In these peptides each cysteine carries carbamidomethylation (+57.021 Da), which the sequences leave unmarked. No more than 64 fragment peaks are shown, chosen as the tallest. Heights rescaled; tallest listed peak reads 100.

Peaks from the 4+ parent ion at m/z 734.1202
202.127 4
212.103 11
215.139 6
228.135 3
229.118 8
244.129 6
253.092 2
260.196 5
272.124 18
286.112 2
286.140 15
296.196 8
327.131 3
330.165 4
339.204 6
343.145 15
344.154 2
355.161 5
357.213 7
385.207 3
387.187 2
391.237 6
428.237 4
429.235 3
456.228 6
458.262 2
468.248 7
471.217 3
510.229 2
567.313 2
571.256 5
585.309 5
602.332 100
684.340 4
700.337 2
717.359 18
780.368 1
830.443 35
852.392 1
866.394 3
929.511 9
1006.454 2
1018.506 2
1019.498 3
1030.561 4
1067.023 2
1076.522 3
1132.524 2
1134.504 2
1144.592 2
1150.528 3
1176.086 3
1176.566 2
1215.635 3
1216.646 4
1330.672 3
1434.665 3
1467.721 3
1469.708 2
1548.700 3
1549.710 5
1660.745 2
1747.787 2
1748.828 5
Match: VTIDGVAQNGNIFHHDANTVIDPNMIK (confidence 0.99)
Modifications: none; Calculated monoisotopic mass: 2932.4501 Da; Error: +0.5 ppm; Intensity explained: 76%; Cleavages seen: 13 of 26; Neutral mass: 2932.452 Da
Peak annotations:
| m/z | ion |
|---|---|
| 260.196 | y2 |
| 391.237 | y3 |
| 602.332 | y5 |
| 717.359 | y6 |
| 830.443 | y7 |
| 929.511 | y8 |
| 1030.561 | y9 |
| 1144.592 | y10 |
| 1215.635 | y11 |
| 1330.672 | y12 |
| 1467.721 | y13 |
| 1018.506 | y18^2 |
| 429.235 | b4 |
| 700.337 | y6-NH3 |
| 1067.023 | y19-NH3^2 |
| 296.196 | b3-H2O |
| 468.248 | b5-H2O |
| 567.313 | b6-H2O |
| 212.103 | internal-PN |
| 215.139 | internal-TI |
| 228.135 | internal-NI |
| 229.118 | internal-ID |
| 253.092 | internal-HD |
| 272.124 | internal-DGV |
| 286.112 | internal-NGN |
| 286.140 | internal-IDG |
| 327.131 | internal-DPN |
| 330.165 | internal-TID |
| 343.145 | internal-PNM |
| 385.207 | internal-IDGV |
| 387.187 | internal-TIDG |
| 456.228 | internal-PNMI |
| 344.154 | internal-PNM iso1 |
| 1216.646 | y11 iso1 |

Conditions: Sample conditions: organism: Helicobacter pylori. enzyme=trypsin.